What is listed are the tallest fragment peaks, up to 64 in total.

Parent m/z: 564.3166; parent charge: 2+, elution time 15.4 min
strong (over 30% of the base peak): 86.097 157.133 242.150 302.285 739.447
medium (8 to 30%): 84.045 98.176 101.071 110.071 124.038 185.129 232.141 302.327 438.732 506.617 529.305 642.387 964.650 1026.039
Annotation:
* 739.447 = y6
* 86.097 = immonium L/I
* 242.150 = b3
* 157.133 = a2
* 185.129 = b2
* 84.045 = immonium E-H2O
* 529.305 = y4
* 642.387 = y5
Top hit: ALGM[Oxidation]PLERPK
Confidence: confident, 99%
Other candidates: none
Explained intensity: 63% | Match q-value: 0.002

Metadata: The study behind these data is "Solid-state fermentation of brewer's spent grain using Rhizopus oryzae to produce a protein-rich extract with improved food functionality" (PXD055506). Species in the dataset: Hordeum vulgare and Rhizopus arrhizus. Brewer's spent grain, a brewing side stream, was fermented in solid state with the edible fungus Rhizopus oryzae to make a protein-rich extract for food use. Proteomics characterised the protein composition of raw and fermented spent grain and of protein extracts made from fermented and non-fermented grain, including different fermentation times. Sample details: treatment: solid-state fermentation with Rhizopus oryzae; material: brewer's spent grain. Protein cleavage by trypsin. Measured on Q Exactive HF (HCD).